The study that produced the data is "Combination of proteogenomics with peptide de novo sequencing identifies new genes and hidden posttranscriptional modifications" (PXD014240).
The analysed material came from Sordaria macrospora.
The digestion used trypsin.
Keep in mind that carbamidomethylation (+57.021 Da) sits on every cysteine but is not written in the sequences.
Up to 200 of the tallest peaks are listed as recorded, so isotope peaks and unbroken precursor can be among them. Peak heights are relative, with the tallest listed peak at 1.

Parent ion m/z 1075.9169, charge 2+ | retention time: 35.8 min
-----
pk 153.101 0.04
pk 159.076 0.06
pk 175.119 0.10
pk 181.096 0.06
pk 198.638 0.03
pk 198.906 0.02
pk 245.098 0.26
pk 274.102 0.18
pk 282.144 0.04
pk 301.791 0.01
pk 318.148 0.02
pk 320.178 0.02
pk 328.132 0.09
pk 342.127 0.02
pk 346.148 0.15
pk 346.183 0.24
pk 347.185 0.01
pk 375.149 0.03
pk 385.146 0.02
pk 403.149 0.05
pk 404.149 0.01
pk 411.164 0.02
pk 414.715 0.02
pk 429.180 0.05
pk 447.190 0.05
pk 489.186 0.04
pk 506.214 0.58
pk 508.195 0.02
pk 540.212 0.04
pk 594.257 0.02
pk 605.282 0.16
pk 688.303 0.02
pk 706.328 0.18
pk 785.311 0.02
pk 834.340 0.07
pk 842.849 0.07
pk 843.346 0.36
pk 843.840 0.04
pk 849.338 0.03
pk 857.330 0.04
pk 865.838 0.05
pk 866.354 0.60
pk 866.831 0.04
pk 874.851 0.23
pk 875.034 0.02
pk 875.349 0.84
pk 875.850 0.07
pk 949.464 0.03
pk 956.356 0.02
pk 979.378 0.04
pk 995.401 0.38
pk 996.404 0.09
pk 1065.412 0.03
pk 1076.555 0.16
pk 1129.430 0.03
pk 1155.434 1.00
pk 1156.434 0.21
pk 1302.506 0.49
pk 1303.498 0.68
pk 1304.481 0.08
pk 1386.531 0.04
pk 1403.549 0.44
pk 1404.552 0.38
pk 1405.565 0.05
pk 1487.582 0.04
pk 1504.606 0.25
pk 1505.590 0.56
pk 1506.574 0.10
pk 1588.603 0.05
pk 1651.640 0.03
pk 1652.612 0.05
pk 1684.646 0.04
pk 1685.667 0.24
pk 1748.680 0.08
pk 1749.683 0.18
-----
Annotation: y1 +R = 175.12, y3 +GN = 346.18, y4 +C = 506.21, y5 +V = 605.28, y6 +T = 706.33, y7 +C = 866.35, y8 +E = 995.40, y9 +C = 1155.43, y10 +F = 1302.51, y11 +T = 1403.55, y12 +T = 1504.61, y13 +M(+15.99) = 1651.64, y14 +P = 1748.68, y14++ = 874.85, b2 +SA = 159.08, b3 +D = 274.10, b4 +E = 403.15, b8 = 849.34, y4-NH3 = 489.19, y11-NH3 = 1386.53, y12-NH3 = 1487.58, y14-CH4SO++ = 842.85, y14-H2O++ = 865.84, a4 = 375.15, int. PM(+15.99) = 245.10, int. DEP = 342.13, int. PM(+15.99)TT = 447.19, int. PM(+15.99)TTF = 594.26, y3 isotope = 347.19, b4 isotope = 404.15, y8 isotope = 996.40, y9 isotope = 1156.43, y10 isotope = 1303.50, y11 isotope = 1404.55, y11 2nd isotope = 1405.57
Best match: SADEPM(+15.99)TTFCECTVCGNR (confident, 99%)
Modifications: oxidation on M6
Share of listed intensity explained: 65%
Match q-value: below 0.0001
Protein match: Transcription elongation factor (SMACR_05797, A0A8S8ZIT1)
Protein positions: 277-294
Measured neutral mass: 2149.819 Da